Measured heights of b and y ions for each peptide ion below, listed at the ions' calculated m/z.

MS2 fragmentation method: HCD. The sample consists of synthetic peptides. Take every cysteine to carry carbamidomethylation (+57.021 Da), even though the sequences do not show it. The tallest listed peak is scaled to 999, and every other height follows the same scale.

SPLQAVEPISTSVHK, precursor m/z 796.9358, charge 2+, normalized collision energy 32
[185.092]=468 "b2",
[284.172]=234 "y2",
[298.176]=319 "b3",
[383.240]=128 "y3",
[426.235]=383 "b4",
[497.272]=361 "b5",
[596.340]=234 "b6",
[658.352]=531 "y6",
[753.420]=170 "y14²⁺",
[868.489]=999 "y8",
[997.531]=659 "y9",
[1096.600]=723 "y10",
[1167.637]=786 "y11",
[1295.695]=255 "y12",
[1408.779]=106 "y13"

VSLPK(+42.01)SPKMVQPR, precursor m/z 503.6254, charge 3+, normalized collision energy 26
[187.108]=70 "b2",
[471.763]=10 "y8²⁺",
[556.816]=30 "y9²⁺",
[605.342]=999 "y10²⁺",
[661.884]=350 "y11²⁺",
[705.400]=430 "y12²⁺",
[855.487]=30 "y7",
[942.519]=30 "y8"

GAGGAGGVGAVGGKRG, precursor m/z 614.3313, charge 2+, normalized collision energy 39
[129.066]=110 "b2",
[186.087]=130 "b3",
[232.140]=40 "y2",
[243.109]=240 "b4",
[314.146]=60 "b5",
[351.206]=60 "y8²⁺",
[360.235]=20 "y3",
[371.167]=10 "b6",
[400.741]=30 "y9²⁺",
[417.257]=50 "y4",
[428.189]=20 "b7",
[429.251]=30 "y10²⁺",
[457.762]=70 "y11²⁺",
[474.278]=350 "y5",
[493.281]=30 "y12²⁺",
[521.791]=20 "y13²⁺",
[527.257]=20 "b8",
[550.302]=50 "y14²⁺",
[573.347]=230 "y6",
[585.821]=10 "y15²⁺",
[644.384]=160 "y7",
[701.405]=999 "y8",
[800.474]=180 "y9",
[857.495]=240 "y10",
[914.517]=579 "y11",
[985.554]=120 "y12",
[1042.575]=50 "y13",
[1099.597]=80 "y14"

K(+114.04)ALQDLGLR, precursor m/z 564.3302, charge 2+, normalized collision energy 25
[175.119]=110 "y1",
[288.203]=40 "y2",
[314.182]=360 "b2",
[345.224]=190 "y3",
[427.266]=300 "b3",
[458.309]=310 "y4",
[555.325]=260 "b4",
[573.336]=280 "y5",
[670.352]=200 "b5",
[701.394]=460 "y6",
[783.436]=100 "b6",
[814.478]=999 "y7",
[840.457]=40 "b7",
[885.515]=310 "y8",
[953.541]=100 "b8"

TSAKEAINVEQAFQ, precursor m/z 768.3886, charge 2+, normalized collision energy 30
[147.076]=999 "y1",
[189.087]=50 "b2",
[294.145]=819 "y2",
[365.182]=90 "y3",
[388.219]=30 "b4",
[408.217]=120 "b8²⁺",
[457.751]=170 "b9²⁺",
[493.241]=60 "y4",
[517.262]=100 "b5",
[522.272]=240 "b10²⁺",
[586.301]=160 "b11²⁺",
[588.299]=170 "b6",
[621.820]=260 "b12²⁺",
[701.383]=290 "b7",
[721.352]=10 "y6",
[815.426]=220 "b8",
[835.394]=20 "y7",
[914.494]=250 "b9",
[1043.537]=210 "b10",
[1171.595]=80 "b11",
[1242.632]=180 "b12",
[1276.653]=20 "y11",
[1389.701]=50 "b13"

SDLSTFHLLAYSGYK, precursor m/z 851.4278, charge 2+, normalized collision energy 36
[147.113]=999 "y1",
[203.066]=789 "b2",
[310.176]=500 "y2",
[316.150]=669 "b3",
[367.198]=769 "y3",
[403.182]=180 "b4",
[454.230]=889 "y4",
[526.282]=300 "y9²⁺",
[617.293]=719 "y5",
[688.330]=779 "y6",
[788.357]=490 "b7",
[801.414]=829 "y7",
[901.441]=569 "b8",
[914.498]=909 "y8",
[1014.525]=430 "b9",
[1051.557]=699 "y9",
[1085.563]=290 "b10"

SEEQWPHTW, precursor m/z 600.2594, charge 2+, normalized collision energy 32
[205.097]=120 "y1",
[217.082]=919 "b2",
[306.145]=140 "y2",
[346.124]=220 "b3",
[443.204]=509 "y3",
[474.183]=130 "b4",
[540.257]=999 "y4",
[660.262]=90 "b5",
[726.336]=320 "y5",
[854.394]=70 "y6",
[983.437]=320 "y7"

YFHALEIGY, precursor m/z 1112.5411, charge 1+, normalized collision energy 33
[352.187]=20 "y3",
[448.198]=999 "b3",
[519.235]=759 "b4",
[632.319]=400 "b5",
[761.362]=669 "b6",
[802.409]=80 "y7",
[874.446]=170 "b7",
[931.467]=70 "b8",
[949.478]=20 "y8"

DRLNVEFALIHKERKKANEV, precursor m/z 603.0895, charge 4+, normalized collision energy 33
[118.086]=197 "y1",
[250.135]=49 "b4²⁺",
[272.135]=65 "b2",
[299.669]=65 "b5²⁺",
[364.190]=82 "b6²⁺",
[385.219]=98 "b3",
[413.570]=33 "y10³⁺",
[437.725]=82 "b7²⁺",
[451.265]=49 "y11³⁺",
[473.243]=49 "b8²⁺",
[487.275]=33 "y8²⁺",
[488.960]=82 "y12³⁺",
[499.262]=999 "b4",
[512.639]=98 "y13³⁺",
[551.322]=98 "y9²⁺",
[560.304]=65 "y5",
[561.662]=115 "y14³⁺",
[598.331]=982 "b5",
[619.852]=655 "y10²⁺",
[676.394]=491 "y11²⁺",
[688.399]=33 "y6",
[721.743]=65 "b18³⁺",
[727.373]=884 "b6",
[732.936]=590 "y12²⁺",
[764.757]=115 "b19³⁺",
[765.441]=115 "y19³⁺",
[768.454]=655 "y13²⁺",
[841.989]=802 "y14²⁺",
[844.500]=65 "y7",
[874.442]=229 "b7",
[906.510]=131 "y15²⁺",
[945.479]=197 "b8",
[973.543]=82 "y8",
[1058.563]=65 "b9",
[1101.637]=98 "y9",
[1171.647]=33 "b10",
[1238.696]=82 "y10"